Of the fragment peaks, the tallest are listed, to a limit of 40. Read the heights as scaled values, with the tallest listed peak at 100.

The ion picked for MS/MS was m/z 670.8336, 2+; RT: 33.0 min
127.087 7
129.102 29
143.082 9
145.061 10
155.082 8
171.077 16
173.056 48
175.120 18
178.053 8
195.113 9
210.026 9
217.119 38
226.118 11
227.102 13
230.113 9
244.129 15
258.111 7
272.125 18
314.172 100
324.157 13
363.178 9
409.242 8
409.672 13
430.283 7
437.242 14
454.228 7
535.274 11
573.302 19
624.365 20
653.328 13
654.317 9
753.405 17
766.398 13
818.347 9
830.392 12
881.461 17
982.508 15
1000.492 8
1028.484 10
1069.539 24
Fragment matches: b1 (173.056) | y10 (1069.539) | y6 (624.365) | y1 (175.120) | b2 (272.125) | y7 (753.405) | y8 (881.461) | y9 (982.508) | a2 (244.129) | y10 2+ (535.274) | a1 (145.061) | y4 (430.283)
Peptide call: (carb)-EVSTQEGHALAR (0.90)
Mods: carbamylation on the N-terminus; Chemical formula: C54H89N19O21; Calculated mass: 1339.6480 Da; Explained intensity: 34%; Neutral mass: 1339.653 Da; Order not fixed by the main ion series: G7-H8, A9-A11

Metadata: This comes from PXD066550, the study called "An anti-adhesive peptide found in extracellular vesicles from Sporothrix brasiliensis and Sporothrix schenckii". The biological source of the sample is Sporothrix sp. Extracellular vesicles were isolated from two sporotrichosis agents, Sporothrix brasiliensis and Sporothrix schenckii, grown on solid medium, and their protein cargo was characterised by label-free proteomics to find shared and species-specific components. Three biological replicates per species were run, mostly in technical duplicate. Protein digestion was performed with trypsin. Note that the data were acquired on Orbitrap Exploris 480 with HCD fragmentation.